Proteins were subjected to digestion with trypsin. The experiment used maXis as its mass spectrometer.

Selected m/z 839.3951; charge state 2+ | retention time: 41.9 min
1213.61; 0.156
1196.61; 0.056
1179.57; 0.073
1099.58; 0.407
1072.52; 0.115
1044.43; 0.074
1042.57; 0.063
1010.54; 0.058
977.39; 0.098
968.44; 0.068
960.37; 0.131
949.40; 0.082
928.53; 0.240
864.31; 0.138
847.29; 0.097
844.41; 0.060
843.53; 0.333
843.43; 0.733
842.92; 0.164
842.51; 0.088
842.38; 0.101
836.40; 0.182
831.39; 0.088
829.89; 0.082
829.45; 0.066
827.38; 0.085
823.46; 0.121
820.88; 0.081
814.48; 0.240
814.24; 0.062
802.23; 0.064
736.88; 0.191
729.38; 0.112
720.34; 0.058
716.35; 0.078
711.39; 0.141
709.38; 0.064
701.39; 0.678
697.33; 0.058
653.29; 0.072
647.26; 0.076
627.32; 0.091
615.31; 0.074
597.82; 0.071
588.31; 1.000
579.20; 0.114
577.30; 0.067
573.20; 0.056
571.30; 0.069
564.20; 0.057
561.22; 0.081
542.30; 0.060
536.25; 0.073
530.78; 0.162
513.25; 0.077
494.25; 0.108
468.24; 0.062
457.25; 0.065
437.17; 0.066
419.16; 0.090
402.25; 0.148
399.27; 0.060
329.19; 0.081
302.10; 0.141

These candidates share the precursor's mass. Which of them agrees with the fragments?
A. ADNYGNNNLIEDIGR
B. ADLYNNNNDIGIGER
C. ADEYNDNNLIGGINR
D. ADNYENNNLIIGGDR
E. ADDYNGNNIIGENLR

It is E, ADDYNGNNIIGENLR.

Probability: 99%
Identified fragments:
ion	m/z
y3 +NLR	402.25
y5 +GE	588.31
y6 +I	701.39
y7 +I	814.48
y8 +N	928.53
y9 +N	1042.57
y10 +G	1099.58
y11 +N	1213.61
b3 +ADD	302.10
b5 +YN	579.20
b8 +GNN	864.31
b9 +I	977.39
y11-NH3	1196.61
b8-NH3	847.29
b9-NH3	960.37
a9	949.40